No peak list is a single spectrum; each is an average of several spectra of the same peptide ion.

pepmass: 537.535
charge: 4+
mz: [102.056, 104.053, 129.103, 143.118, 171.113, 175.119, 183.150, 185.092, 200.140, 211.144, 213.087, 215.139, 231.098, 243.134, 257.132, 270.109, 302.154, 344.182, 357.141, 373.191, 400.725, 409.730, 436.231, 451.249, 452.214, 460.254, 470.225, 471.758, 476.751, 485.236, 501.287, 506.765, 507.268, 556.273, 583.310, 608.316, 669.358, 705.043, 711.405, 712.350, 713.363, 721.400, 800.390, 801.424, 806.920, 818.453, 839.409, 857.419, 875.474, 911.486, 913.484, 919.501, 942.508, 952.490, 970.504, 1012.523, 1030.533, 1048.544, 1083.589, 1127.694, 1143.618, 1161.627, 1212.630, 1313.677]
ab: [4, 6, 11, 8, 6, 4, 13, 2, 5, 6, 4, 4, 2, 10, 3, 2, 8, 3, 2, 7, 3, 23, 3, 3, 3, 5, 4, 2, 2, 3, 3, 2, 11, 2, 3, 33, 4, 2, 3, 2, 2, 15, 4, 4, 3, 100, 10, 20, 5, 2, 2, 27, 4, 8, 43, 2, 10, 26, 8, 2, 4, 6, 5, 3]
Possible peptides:
1) GLM[Oxidation]AKPDGSIIETPITANFR (prob. 0.55)
2) GLMAKP[Oxidation]DGSIIETPITANFR (prob. 0.45)
Positional isomers that this scan does not fully resolve.
Species: Escherichia coli
Assignments under the best match: imm E = 102.06, imm M = 104.05, a2 = 143.12, b2 = 171.11, y1 = 175.12, int. PI-CO = 183.15, int. PD-CO = 185.09, int. AK = 200.14, int. PI = 211.14, int. PD = 213.09, int. IT = 215.14, int. ET = 231.10, int. IE = 243.13, int. PDG = 270.11, int. IET = 344.18, int. PDGS = 357.14, y7-H2O(2+) = 400.73, y7(2+) = 409.73, y3 = 436.23, y8-H2O(2+) = 451.25, y8(2+) = 460.25, int. PDGSI = 470.23, b10-NH3(2+) = 485.24, y4 = 507.27, int. PDGSII = 583.31, y5 = 608.32, y6 = 721.40, y7-NH3 = 801.42, y15-H2O(2+) = 806.92, y7 = 818.45, y8 = 919.50, y9-H2O = 1030.53, y9 = 1048.54, y10-H2O = 1143.62, y10 = 1161.63

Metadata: The sample comes from Escherichia coli. MS2 fragmentation method: HCD.